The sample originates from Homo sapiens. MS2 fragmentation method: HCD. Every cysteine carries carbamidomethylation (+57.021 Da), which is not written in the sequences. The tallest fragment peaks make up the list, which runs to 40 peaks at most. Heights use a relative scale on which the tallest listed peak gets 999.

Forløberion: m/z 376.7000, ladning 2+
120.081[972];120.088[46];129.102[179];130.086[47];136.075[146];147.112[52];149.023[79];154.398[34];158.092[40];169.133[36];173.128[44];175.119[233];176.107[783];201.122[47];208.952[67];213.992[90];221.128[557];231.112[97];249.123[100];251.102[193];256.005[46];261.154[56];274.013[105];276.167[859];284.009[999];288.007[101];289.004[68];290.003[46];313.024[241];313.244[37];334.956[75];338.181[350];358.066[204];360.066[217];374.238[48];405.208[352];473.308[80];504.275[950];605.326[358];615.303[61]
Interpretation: FTVETR (confidence 99%)
PTMs: none | Elemental formula: C33H53N9O11 | Monoisotopic mass: 751.3865 Da | Precursor mass error: -1.3 ppm | Intensity explained: 51% | Bonds covered: 5 of 5 | Measured neutral mass: 751.385 Da
Peak identities:
y1: 175.119
y2: 276.167
y3: 405.208
y4: 504.275
y5: 605.326
b2: 249.123
y1-NH3: 158.092
b2-H2O: 231.112
a2: 221.128
int(TV-CO): 173.128
int(TV): 201.122
imm F: 120.081